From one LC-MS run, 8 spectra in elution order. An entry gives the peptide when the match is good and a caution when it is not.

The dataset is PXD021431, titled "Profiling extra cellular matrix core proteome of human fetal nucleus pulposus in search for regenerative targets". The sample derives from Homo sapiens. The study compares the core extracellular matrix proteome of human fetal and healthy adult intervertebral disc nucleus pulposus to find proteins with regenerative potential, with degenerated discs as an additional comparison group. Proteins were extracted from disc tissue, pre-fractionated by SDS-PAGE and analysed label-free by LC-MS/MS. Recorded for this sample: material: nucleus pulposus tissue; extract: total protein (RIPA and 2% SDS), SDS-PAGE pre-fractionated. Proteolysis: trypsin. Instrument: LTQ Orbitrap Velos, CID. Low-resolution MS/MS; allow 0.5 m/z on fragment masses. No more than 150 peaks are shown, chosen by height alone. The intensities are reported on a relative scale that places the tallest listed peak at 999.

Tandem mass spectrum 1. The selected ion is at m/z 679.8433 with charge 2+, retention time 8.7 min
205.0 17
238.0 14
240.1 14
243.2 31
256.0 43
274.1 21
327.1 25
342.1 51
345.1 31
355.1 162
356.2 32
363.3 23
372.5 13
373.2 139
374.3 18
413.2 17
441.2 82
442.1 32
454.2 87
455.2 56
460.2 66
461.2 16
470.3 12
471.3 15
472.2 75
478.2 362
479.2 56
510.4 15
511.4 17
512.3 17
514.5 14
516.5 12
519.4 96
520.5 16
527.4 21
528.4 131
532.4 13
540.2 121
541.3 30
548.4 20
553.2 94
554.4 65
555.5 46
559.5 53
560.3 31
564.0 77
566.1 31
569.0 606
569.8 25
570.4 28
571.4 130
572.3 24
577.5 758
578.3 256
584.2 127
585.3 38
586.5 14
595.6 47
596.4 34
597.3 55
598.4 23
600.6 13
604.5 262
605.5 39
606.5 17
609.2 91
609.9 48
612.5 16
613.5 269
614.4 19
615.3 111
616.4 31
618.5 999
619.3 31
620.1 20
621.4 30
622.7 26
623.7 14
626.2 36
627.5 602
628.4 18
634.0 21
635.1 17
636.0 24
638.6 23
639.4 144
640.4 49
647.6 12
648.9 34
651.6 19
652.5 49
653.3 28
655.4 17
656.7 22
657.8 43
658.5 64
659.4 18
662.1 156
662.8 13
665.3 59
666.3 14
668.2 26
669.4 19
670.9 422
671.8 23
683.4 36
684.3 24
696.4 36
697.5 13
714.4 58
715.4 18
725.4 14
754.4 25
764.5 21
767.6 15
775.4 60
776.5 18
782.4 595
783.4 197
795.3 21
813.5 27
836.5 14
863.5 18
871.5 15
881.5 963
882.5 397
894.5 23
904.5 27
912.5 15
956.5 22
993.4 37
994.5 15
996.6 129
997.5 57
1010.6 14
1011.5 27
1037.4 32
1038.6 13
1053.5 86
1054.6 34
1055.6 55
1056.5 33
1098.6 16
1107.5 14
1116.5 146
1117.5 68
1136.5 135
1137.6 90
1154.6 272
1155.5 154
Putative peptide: GGKPDEVVVDGTVS (0.99)
PTMs: none
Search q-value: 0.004
Source protein: Collagen alpha-1(XIV) chain (COL14A1, Q05707)
Order taken from the database: G1-K3, P4-D5
Peaks accounted for:
881.5 → b9
627.5 → b13++
782.4 → b8
670.9 → parent-H2O++
882.5 → b9 isotope
478.2 → y5
1154.6 → b12
783.4 → b8 isotope
1155.5 → b12 isotope
1116.5 → y11
1136.5 → b12-H2O
996.6 → b10
584.2 → b6
1053.5 → b11
1117.5 → y11 isotope
460.2 → y5-H2O
775.4 → y8
665.3 → b7-H2O
997.5 → b10 isotope
479.2 → y5 isotope
455.2 → b5
585.3 → b6 isotope
683.4 → b7
1054.6 → b11 isotope
345.1 → y4-H2O
243.2 → b3
904.5 → y9
754.4 → a8
363.3 → y4
764.5 → b8-H2O
776.5 → y8 isotope
461.2 → y5-H2O isotope

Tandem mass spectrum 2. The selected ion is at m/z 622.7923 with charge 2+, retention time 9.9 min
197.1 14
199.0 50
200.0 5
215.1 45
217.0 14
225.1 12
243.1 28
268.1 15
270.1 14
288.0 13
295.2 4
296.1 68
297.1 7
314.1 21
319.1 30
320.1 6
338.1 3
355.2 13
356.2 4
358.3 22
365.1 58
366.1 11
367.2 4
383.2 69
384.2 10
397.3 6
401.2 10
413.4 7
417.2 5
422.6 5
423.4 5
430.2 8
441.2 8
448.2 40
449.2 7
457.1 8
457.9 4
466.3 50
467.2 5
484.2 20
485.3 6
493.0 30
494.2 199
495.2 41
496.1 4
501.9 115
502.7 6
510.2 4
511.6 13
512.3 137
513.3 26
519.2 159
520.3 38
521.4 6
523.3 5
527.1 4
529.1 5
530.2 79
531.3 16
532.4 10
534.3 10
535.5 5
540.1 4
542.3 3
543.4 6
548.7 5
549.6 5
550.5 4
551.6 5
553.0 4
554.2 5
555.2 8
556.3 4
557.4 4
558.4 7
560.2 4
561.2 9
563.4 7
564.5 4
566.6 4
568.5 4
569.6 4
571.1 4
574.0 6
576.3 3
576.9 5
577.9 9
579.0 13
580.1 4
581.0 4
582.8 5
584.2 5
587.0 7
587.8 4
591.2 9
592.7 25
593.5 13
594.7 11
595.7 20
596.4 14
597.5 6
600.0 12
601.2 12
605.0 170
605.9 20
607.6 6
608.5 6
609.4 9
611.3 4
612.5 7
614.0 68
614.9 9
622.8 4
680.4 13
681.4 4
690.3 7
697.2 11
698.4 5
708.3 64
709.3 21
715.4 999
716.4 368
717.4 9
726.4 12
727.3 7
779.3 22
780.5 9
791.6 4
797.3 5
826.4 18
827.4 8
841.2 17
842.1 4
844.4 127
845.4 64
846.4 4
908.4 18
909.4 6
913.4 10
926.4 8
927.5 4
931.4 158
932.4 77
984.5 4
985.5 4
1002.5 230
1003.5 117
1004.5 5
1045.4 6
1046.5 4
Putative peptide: EIASEPVAEHY (0.99)
PTMs: none
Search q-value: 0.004
Source protein: Matrilin-1 (MATN1, P21941)
Order taken from the database: E1-I2, P6-V7, H10-Y11
Peaks accounted for:
715.4 → y6
716.4 → y6 isotope
1002.5 → y9
519.2 → y4
931.4 → y8
512.3 → b5-H2O
844.4 → y7
1003.5 → y9 isotope
501.9 → y9++
530.2 → b5
932.4 → y8 isotope
383.2 → b4-H2O
614.0 → parent-H2O++
296.1 → b3-H2O
845.4 → y7 isotope
708.3 → b7-H2O
466.3 → y8++
215.1 → a2
448.2 → y3
520.3 → y4 isotope
319.1 → y2
243.1 → b2
779.3 → b8-H2O
358.3 → y6++
314.1 → b3
531.3 → b5 isotope
384.2 → b4-H2O isotope
780.5 → b8-H2O isotope
449.2 → y3 isotope

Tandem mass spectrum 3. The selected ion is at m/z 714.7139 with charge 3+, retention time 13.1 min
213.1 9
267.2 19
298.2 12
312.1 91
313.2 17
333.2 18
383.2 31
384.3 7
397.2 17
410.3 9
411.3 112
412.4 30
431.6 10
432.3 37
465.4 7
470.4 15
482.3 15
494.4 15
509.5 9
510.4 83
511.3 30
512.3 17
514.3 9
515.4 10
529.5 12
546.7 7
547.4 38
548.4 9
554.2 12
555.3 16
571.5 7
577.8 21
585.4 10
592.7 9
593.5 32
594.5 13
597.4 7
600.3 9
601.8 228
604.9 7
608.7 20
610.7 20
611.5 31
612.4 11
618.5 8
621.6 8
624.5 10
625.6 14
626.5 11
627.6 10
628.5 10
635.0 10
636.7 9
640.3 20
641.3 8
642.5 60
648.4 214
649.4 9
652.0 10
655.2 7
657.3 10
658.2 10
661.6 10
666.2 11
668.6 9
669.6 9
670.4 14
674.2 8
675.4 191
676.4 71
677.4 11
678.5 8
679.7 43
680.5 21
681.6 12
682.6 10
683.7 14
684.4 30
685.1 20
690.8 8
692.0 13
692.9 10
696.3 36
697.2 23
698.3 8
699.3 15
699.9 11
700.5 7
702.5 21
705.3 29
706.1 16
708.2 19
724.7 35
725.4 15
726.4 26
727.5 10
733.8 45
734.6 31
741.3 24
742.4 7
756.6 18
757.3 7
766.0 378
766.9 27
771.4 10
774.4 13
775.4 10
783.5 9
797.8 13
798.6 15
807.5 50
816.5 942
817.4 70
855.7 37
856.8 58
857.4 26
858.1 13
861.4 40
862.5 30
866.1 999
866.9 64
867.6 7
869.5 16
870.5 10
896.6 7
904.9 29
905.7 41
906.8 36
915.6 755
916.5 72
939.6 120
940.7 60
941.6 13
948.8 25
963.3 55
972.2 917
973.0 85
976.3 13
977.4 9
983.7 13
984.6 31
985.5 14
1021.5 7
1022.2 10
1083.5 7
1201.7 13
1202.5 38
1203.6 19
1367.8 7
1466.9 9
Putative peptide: VVIVVTDGRPQ(+0.98)DSVQDVSAR with an M+1 precursor (0.80); alternatively VVIVVTDGRPQDSVQ(+0.98)DVSAR with an M+1 precursor (0.10)
Source protein: Matrilin-1 (MATN1, P21941)
Peaks accounted for for the first candidate:
866.1 → y16++
816.5 → y15++
972.2 → y18++
915.6 → y17++
766.0 → y14++
601.8 → y11++
648.4 → y18+++
675.4 → y6
939.6 → b9
411.3 → b4
312.1 → b3
510.4 → b5
676.4 → y6 isotope
940.7 → b9 isotope
807.5 → y15-H2O++
861.4 → y8
1202.5 → y11
547.4 → y5
432.3 → y4
855.7 → b16++
611.5 → b6
412.4 → b4 isotope
511.3 → b5 isotope
684.4 → b13++
726.4 → b7
948.8 → b18++
1203.6 → y11 isotope
612.4 → b6 isotope
727.5 → b7 isotope
548.4 → y5 isotope

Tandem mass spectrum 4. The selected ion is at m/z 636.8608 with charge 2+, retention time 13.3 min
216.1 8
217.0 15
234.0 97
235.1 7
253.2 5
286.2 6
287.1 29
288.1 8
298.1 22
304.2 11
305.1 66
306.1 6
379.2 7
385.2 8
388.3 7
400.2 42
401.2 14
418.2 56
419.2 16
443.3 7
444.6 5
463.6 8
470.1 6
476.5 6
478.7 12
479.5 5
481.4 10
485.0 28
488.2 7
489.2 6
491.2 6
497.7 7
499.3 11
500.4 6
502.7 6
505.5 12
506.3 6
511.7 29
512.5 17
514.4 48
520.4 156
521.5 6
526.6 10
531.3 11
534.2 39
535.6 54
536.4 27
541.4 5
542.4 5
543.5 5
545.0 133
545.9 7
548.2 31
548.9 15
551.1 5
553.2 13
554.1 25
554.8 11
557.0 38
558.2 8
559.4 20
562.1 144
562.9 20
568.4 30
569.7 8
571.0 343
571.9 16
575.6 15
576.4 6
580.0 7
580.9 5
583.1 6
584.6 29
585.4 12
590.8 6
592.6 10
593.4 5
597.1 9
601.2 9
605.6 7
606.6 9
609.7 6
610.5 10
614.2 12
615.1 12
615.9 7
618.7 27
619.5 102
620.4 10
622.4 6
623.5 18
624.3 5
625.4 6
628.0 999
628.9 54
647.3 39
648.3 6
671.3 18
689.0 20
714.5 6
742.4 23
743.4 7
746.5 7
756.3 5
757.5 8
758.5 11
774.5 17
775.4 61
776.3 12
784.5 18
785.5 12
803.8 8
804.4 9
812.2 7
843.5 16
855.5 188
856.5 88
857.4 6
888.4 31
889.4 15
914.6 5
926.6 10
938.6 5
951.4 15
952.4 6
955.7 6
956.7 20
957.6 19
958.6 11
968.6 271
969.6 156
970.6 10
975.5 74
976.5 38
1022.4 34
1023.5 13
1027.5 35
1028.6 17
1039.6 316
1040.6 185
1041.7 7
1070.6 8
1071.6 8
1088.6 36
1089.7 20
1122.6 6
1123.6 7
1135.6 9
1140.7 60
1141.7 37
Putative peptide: AIISNKDILATN (0.99)
PTMs: none
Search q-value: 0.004
Source protein: Transforming growth factor-beta-induced protein ig-h3 (TGFBI, Q15582)
Order taken from the database: A1-I2, N5-D7
Peaks accounted for:
628.0 → parent-H2O++
571.0 → b11++
1039.6 → b10
968.6 → b9
855.5 → b8
1040.6 → b10 isotope
969.6 → b9 isotope
520.4 → b10++
562.1 → b11-H2O++
545.0 → y10++
234.0 → y2
856.5 → b8 isotope
975.5 → y9
305.1 → y3
1140.7 → b11
418.2 → y4
400.2 → y4-H2O
976.5 → y9 isotope
1141.7 → b11 isotope
1088.6 → y10
888.4 → y8
287.1 → y3-H2O
742.4 → b7
298.1 → b3
1089.7 → y10 isotope
419.2 → y4 isotope
889.4 → y8 isotope
401.2 → y4-H2O isotope
743.4 → b7 isotope

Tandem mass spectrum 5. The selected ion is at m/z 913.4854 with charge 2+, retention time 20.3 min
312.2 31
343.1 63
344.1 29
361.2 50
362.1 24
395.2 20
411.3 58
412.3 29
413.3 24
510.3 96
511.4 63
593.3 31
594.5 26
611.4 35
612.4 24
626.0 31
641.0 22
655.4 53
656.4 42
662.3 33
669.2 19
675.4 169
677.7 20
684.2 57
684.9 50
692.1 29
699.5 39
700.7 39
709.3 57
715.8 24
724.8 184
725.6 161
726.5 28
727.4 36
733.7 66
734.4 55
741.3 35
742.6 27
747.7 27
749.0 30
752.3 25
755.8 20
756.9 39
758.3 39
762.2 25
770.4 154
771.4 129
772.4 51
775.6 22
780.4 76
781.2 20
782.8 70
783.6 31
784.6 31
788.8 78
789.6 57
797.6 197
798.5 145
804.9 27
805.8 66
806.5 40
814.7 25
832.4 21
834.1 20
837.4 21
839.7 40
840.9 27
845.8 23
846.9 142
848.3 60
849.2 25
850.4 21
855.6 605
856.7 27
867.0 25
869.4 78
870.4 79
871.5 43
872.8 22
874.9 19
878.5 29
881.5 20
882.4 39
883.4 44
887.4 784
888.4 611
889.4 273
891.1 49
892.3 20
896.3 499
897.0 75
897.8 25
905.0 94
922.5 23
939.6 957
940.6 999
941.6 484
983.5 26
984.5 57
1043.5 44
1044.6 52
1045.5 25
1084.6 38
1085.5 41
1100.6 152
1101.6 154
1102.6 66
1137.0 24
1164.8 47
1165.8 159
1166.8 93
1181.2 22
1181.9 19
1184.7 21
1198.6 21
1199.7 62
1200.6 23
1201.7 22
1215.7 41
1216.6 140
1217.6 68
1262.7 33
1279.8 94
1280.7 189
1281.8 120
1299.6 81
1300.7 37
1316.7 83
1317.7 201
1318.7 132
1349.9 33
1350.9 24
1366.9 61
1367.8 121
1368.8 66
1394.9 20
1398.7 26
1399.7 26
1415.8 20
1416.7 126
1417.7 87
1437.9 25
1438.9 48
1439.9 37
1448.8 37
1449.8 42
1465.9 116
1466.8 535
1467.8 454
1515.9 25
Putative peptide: VVIVVTDGRPQDSVQDV (0.99)
PTMs: none
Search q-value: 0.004
Source protein: Matrilin-1 (MATN1, P21941)
Order taken from the database: V1-I3, P10-Q11, S13-V14, D16-V17
Peaks accounted for:
939.6 → b9
887.4 → y8
797.6 → b15++
1100.6 → y10
1465.9 → b14
510.3 → b5
1279.8 → b12
1316.7 → y12
1299.6 → y12-NH3
869.4 → y8-H2O
411.3 → b4
361.2 → y3
1043.5 → y9
1449.8 → b14-NH3 isotope
1215.7 → y11
1448.8 → b14-NH3
1300.7 → y12-NH3 isotope
611.4 → b6
662.3 → y6
1262.7 → b12-NH3
312.2 → b3
1398.7 → y13-NH3
1399.7 → y13-NH3 isotope
922.5 → b9-NH3

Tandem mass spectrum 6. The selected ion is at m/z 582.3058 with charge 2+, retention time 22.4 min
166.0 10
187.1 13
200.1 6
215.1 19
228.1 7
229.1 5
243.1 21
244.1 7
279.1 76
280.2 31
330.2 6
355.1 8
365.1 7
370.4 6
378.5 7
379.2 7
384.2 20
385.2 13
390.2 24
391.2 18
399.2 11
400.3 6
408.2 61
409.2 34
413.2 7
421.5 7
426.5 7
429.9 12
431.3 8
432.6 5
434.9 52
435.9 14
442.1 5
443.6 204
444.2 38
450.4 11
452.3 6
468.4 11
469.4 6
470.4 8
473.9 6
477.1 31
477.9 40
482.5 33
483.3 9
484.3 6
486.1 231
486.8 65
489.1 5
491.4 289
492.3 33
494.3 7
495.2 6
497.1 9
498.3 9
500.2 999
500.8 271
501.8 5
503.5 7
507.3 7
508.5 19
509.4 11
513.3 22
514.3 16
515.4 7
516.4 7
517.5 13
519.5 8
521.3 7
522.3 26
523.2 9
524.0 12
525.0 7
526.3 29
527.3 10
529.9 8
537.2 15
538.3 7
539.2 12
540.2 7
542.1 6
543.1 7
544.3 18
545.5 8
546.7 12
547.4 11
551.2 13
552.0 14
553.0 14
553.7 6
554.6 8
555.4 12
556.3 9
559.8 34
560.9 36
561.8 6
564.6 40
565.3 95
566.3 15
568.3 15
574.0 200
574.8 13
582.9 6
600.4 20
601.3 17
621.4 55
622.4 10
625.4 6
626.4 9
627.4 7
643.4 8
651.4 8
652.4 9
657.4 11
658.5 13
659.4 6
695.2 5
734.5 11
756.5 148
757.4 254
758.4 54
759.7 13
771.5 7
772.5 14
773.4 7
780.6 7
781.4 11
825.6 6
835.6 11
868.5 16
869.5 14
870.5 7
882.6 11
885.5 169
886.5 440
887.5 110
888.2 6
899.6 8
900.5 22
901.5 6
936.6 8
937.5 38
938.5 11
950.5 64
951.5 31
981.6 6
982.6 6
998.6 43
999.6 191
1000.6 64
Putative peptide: NLRESGVELF (0.99)
PTMs: none
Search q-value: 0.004
Source protein: Collagen alpha-1(XIV) chain (COL14A1, Q05707)
Order taken from the database: N1-E4, S5-V7
Peaks accounted for:
500.2 → b9++
443.6 → b8++
885.5 → b8
756.5 → b7
279.1 → y2
408.2 → y3
998.6 → b9
390.2 → y3-H2O
513.3 → b4

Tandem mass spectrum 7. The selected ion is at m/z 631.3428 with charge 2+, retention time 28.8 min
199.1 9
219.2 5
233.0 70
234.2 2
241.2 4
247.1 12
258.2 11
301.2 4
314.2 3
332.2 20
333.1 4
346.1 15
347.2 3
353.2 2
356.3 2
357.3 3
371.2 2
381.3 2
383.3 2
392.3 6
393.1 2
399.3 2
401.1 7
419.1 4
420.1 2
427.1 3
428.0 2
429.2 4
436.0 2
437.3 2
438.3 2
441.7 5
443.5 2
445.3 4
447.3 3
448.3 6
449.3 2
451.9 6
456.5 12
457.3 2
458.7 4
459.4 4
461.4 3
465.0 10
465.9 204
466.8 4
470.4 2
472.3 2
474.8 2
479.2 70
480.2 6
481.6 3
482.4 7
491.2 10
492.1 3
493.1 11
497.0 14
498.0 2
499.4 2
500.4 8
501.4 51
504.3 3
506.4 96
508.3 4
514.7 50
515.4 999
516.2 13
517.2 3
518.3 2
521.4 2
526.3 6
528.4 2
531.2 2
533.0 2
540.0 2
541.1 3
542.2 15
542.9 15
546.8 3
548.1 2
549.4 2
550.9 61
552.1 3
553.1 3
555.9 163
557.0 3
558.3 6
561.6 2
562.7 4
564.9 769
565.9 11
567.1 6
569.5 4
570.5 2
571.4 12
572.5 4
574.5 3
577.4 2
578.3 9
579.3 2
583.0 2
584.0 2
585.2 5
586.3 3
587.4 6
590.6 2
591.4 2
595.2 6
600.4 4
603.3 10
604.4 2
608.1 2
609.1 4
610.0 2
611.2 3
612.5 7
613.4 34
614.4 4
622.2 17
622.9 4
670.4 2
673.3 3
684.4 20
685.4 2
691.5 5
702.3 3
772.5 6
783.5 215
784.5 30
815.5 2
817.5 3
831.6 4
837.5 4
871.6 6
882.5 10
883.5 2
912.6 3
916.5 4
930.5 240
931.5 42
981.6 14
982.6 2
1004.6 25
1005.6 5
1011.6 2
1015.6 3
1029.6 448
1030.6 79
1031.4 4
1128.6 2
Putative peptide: TRPTDLVFVVD (0.99)
PTMs: none
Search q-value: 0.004
Source protein: Matrilin-1 (MATN1, P21941)
Order taken from the database: T1-R2, P3-L6
Peaks accounted for:
515.4 → b9++
564.9 → b10++
1029.6 → b9
930.5 → b8
783.5 → b7
465.9 → b8++
555.9 → b10-H2O++
506.4 → b9-H2O++
1030.6 → b9 isotope
479.2 → y4
233.0 → y2
931.5 → b8 isotope
784.5 → b7 isotope
1004.6 → y9
332.2 → y3
684.4 → b6
480.2 → y4 isotope
1005.6 → y9 isotope
685.4 → b6 isotope

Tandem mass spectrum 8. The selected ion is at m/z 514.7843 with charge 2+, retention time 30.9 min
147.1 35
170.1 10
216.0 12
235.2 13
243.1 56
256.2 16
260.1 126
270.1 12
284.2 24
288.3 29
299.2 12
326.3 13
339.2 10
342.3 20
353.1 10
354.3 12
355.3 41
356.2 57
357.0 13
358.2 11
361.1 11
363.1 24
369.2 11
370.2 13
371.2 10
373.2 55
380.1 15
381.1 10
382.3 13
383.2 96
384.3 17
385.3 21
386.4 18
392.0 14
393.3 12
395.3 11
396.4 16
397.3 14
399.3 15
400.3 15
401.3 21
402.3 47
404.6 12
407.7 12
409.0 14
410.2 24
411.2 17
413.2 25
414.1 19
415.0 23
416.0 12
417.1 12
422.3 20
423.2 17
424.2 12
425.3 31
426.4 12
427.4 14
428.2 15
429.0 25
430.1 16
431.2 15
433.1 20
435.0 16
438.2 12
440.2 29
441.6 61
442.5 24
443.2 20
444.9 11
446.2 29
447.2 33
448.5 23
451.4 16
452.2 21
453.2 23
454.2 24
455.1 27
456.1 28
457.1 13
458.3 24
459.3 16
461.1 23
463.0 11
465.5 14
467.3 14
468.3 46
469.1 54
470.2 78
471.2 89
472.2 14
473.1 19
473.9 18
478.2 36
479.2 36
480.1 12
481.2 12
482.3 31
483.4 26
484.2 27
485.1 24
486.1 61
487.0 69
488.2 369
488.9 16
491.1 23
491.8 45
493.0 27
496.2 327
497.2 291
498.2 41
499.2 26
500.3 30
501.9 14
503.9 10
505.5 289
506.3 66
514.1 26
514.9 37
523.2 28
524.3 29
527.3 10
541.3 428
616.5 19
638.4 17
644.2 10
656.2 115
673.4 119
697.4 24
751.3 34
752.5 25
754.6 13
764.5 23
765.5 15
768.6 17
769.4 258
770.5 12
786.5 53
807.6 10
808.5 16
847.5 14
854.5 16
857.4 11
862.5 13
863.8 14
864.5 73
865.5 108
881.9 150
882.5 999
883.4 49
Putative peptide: LEIGQDLIQ (0.99)
PTMs: none
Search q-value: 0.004
Source protein: Collagen alpha-3(VI) chain (COL6A3, P12111)
Order taken from the database: L1-E2
Peaks accounted for:
882.5 → b8
541.3 → b5
488.2 → y4
505.5 → parent-H2O++
769.4 → b7
260.1 → y2
673.4 → y6
656.2 → b6
865.5 → b8-NH3
471.2 → y4-NH3
470.2 → y4-H2O
864.5 → b8-H2O
373.2 → y3
786.5 → y7
883.4 → b8 isotope
147.1 → y1
751.3 → b7-H2O
524.3 → b5-NH3
523.2 → b5-H2O
413.2 → b4
472.2 → y4-NH3 isotope
770.5 → b7 isotope